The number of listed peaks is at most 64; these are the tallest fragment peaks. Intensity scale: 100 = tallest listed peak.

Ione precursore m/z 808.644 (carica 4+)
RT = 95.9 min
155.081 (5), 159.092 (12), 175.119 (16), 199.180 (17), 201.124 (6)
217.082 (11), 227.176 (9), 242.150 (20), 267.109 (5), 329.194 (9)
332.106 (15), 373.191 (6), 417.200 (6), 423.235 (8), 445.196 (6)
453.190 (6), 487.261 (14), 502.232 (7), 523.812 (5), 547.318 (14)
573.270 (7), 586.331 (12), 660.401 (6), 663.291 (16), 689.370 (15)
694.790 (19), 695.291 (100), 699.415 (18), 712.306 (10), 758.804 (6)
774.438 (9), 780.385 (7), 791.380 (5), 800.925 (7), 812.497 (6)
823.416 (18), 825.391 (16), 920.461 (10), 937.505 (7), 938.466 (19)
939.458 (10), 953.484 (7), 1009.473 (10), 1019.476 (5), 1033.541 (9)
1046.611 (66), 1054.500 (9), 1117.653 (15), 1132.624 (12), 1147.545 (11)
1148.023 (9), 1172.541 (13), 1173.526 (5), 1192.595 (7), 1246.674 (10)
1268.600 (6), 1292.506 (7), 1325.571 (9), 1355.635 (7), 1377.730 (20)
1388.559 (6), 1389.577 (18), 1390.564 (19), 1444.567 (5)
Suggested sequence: M(+15.99)AHEINIIWAAHQAHHSSEDYNLSTALR
Estimated probability: 90%
Alternatives: -
Modified residues: oxidation on M1
Molecular formula: C140H211N43O44S
Backbone bonds with an ion: 11 of 27
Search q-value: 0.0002
Neutral mass: 3230.547 Da
What each peak is:
155.081 (5) (b(2)-CH4SO), 159.092 (12) (immonium W), 175.119 (16) (y(1)), 199.180 (17) (n/a), 201.124 (6) (n/a)
217.082 (11) (n/a), 227.176 (9) (n/a), 242.150 (20) (n/a), 267.109 (5) (n/a), 329.194 (9) (n/a)
332.106 (15) (internal-SED), 373.191 (6) (n/a), 417.200 (6) (n/a), 423.235 (8) (n/a), 445.196 (6) (n/a)
453.190 (6) (n/a), 487.261 (14) (n/a), 502.232 (7) (n/a), 523.812 (5) (n/a), 547.318 (14) (y(5))
573.270 (7) (n/a), 586.331 (12) (n/a), 660.401 (6) (y(6)), 663.291 (16) (n/a), 689.370 (15) (n/a)
694.790 (19) (n/a), 695.291 (100) (b(6)-NH3), 699.415 (18) (n/a), 712.306 (10) (b(6)), 758.804 (6) (n/a)
774.438 (9) (y(7)), 780.385 (7) (n/a), 791.380 (5) (n/a), 800.925 (7) (n/a), 812.497 (6) (n/a)
823.416 (18) (n/a), 825.391 (16) (b(7)), 920.461 (10) (b(8)-H2O), 937.505 (7) (y(8)), 938.466 (19) (b(8))
939.458 (10) (n/a), 953.484 (7) (n/a), 1009.473 (10) (n/a), 1019.476 (5) (n/a), 1033.541 (9) (n/a)
1046.611 (66) (n/a), 1054.500 (9) (y(19)^2+), 1117.653 (15) (n/a), 1132.624 (12) (n/a), 1147.545 (11) (y(20)^2+)
1148.023 (9) (b(20)^2+), 1172.541 (13) (n/a), 1173.526 (5) (n/a), 1192.595 (7) (n/a), 1246.674 (10) (n/a)
1268.600 (6) (y(11)), 1292.506 (7) (n/a), 1325.571 (9) (n/a), 1355.635 (7) (y(12)), 1377.730 (20) (n/a)
1388.559 (6) (n/a), 1389.577 (18) (n/a), 1390.564 (19) (n/a), 1444.567 (5) (n/a)

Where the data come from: The biological material was derived from Rattus norvegicus. The sample: strain: Sprague-Dawley; material: liver; treatment: none (standard diet alone); dose: 0 mg/kg body weight; medium: standard diet; time: 12 weeks. Protein cleavage by trypsin. Instrument: Q Exactive; fragmentation: HCD.